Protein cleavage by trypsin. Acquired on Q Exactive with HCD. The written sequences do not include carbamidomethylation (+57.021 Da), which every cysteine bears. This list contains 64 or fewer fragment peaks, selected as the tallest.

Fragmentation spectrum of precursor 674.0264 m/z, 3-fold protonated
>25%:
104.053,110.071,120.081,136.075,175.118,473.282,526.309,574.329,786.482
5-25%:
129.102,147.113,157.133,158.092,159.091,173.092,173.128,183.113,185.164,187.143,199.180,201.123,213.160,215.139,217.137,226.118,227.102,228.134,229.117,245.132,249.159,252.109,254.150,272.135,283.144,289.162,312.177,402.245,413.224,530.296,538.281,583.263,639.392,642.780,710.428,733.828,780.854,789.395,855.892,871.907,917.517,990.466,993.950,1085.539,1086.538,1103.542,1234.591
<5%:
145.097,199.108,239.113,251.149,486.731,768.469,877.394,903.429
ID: IDYFLHNSLMLVTALNR
Probability: 99%
Mods: none | Elemental formula: C92H146N24O25S
Peak labels: y1 175.12 | y2 289.16 | y3 402.25 | y4 473.28 | y5 574.33 | y7 786.48 | y8 917.52 | b2 229.12 | b6 789.40 | b7 903.43 | b8 990.47 | b9 1103.54 | b10 1234.59 | y1-NH3 158.09 | y2-NH3 272.14 | y7-H2O 768.47 | b8-H2O++ 486.73 | b9-H2O 1085.54 | a2 201.12 | internal-TA-CO 145.10 | internal-TA 173.09 | internal-LV-CO 185.16 | internal-LV 213.16 | internal-LM-CO 217.14 | internal-LN 228.13 | internal-LM 245.13 | internal-LH 251.15 | internal-HN 252.11 | immonium M 104.05 | immonium H 110.07 | immonium F 120.08 | immonium Y 136.08 | b9-H2O isotope 1086.54